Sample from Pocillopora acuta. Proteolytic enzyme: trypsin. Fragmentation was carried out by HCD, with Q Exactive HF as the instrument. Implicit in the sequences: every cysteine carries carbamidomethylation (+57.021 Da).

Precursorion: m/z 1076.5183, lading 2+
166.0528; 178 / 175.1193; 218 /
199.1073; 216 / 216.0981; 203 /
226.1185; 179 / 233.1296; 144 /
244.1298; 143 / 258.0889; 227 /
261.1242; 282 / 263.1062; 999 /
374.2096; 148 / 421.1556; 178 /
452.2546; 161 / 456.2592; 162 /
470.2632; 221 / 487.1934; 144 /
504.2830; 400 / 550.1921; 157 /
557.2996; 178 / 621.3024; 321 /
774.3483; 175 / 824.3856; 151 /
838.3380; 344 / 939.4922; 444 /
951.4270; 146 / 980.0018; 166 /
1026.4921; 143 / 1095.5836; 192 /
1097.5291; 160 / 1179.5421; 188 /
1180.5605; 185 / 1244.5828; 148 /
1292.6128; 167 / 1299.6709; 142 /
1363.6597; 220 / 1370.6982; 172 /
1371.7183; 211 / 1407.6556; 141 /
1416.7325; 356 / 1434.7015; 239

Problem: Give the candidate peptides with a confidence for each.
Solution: {"TNEPYIAALDLIGCPM[Oxidation]ETK": "very strong"}

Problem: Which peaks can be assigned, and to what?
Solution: 838.3380 (y7), 1434.7015 (y13), 1363.6597 (y12), 1371.7183 (b13), 216.0981 (b2), 1179.5421 (y10), 774.3483 (y7-CH4SO), 1370.6982 (y13-CH4SO), 1292.6128 (y11), 374.2096 (int. PYI), 951.4270 (y8), 1299.6709 (y12-CH4SO)

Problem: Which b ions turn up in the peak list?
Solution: b2 and b13.